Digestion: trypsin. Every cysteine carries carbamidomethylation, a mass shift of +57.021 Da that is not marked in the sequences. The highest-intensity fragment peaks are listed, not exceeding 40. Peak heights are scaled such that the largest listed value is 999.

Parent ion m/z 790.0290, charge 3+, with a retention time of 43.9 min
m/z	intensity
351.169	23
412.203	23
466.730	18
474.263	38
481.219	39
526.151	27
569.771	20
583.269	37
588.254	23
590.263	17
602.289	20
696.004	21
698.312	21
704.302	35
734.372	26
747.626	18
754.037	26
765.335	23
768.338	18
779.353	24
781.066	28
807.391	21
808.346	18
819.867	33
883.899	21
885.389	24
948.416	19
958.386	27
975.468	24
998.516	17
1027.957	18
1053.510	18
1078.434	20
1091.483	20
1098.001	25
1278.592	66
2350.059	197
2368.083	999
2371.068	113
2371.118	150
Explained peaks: y4 474.263, y8 975.468, y10++ 602.289, b10++ 583.269, b11 1278.592, b14++ 819.867, b15++ 883.899, y13-NH3++ 765.335, parent 2368.083
Proposed peptide: NHVEARDDEVIDNMQQALDR
Chance of being right: 70%
Other candidates: another sequence or form (confidence 30%)